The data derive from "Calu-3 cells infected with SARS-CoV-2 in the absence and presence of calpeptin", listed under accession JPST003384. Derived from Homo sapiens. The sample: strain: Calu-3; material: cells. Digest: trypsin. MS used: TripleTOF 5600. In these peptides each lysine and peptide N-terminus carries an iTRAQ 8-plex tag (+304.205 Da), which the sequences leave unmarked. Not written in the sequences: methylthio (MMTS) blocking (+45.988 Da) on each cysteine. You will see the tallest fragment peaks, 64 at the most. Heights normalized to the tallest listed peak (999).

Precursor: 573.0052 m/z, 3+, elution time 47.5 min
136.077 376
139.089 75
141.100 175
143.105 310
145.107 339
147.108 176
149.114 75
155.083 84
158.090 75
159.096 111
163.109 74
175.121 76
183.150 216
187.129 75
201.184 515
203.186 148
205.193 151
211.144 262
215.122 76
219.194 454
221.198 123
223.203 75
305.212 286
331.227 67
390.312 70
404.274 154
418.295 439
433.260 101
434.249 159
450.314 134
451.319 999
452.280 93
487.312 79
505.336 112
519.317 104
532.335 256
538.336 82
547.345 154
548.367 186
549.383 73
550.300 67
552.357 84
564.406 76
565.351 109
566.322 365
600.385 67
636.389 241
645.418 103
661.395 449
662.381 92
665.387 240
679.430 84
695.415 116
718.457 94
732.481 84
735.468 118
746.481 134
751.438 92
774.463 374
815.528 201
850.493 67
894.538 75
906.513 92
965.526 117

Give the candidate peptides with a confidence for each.
IEFGVDVTTK, 0.99

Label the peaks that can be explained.
305.212: intact tag | 418.295: b1 | 451.319: y1 | 547.345: b2 | 552.357: y2 | 636.389: y3-NH3 | 735.468: y4-NH3 | 751.438: b4 | 850.493: b5 | 965.526: b6

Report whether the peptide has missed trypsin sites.
The peptide contains none.

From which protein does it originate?
Bifunctional phosphoribosylaminoimidazole carboxylase/phosphoribosylaminoimidazole succinocarboxamide synthetase (PAICS, P22234), residues 192 to 201.